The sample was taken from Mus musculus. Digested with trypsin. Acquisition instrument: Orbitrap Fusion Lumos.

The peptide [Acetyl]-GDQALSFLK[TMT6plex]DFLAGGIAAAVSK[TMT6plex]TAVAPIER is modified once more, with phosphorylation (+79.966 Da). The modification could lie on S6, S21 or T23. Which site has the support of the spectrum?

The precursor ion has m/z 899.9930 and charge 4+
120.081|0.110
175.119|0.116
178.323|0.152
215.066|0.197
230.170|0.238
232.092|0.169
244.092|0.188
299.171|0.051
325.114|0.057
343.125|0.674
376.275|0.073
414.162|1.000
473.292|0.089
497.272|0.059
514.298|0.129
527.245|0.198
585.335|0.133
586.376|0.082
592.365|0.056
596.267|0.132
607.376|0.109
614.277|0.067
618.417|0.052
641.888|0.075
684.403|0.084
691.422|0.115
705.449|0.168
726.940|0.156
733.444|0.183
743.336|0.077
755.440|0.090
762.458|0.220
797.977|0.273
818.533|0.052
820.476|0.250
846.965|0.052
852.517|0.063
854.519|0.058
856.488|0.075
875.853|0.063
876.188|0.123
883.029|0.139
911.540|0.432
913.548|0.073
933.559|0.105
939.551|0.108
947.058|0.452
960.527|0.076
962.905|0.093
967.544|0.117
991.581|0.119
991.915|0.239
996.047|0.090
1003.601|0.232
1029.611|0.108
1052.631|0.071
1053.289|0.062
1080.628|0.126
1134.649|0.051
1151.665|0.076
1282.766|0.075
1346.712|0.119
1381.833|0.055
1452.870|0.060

y9++ at 607.376 and y8 at 856.488 will fit S21 but will not fit T23. What is seen for y17++ at 960.527, y18++ at 996.047 and b10 at 1346.712 fits S21 and does not fit S6. The answer is S21, corresponding to [Acetyl]-GDQALSFLK[TMT6plex]DFLAGGIAAAVS[Phospho]K[TMT6plex]TAVAPIER.

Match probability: 0.99
Fragment ions:
120.081 → Imm-F
175.119 → y1
215.066 → b2
230.170 → intact tag
244.092 → internal DQ
299.171 → internal LAGG
325.114 → b3-H2O
343.125 → b3
414.162 → b4
473.292 → internal K[TMT6plex]D
497.272 → y4-NH3
514.298 → y4
527.245 → b5
585.335 → y5
586.376 → internal LK[TMT6plex]D
596.267 → b6-H2O
607.376 → y9++
614.277 → b6
618.417 → internal FLK[TMT6plex]
641.888 → y10-H3PO4++
684.403 → y6
691.422 → y11-H3PO4++
705.449 → internal SFLK[TMT6plex]
726.940 → y12-H3PO4++
733.444 → internal FLK[TMT6plex]D
743.336 → b7-H2O
755.440 → y7
762.458 → y13-H3PO4++
797.977 → y14-H3PO4++
846.965 → y14++
854.519 → y15-H3PO4++
856.488 → y8
883.029 → y16-H3PO4++
911.540 → y17-H3PO4++
947.058 → y18-H3PO4++
960.527 → y17++
996.047 → y18++
1003.601 → y19-H3PO4++
1134.649 → y21-H3PO4++
1282.766 → y10-H3PO4
1346.712 → b10
1381.833 → y11-H3PO4
1452.870 → y12-H3PO4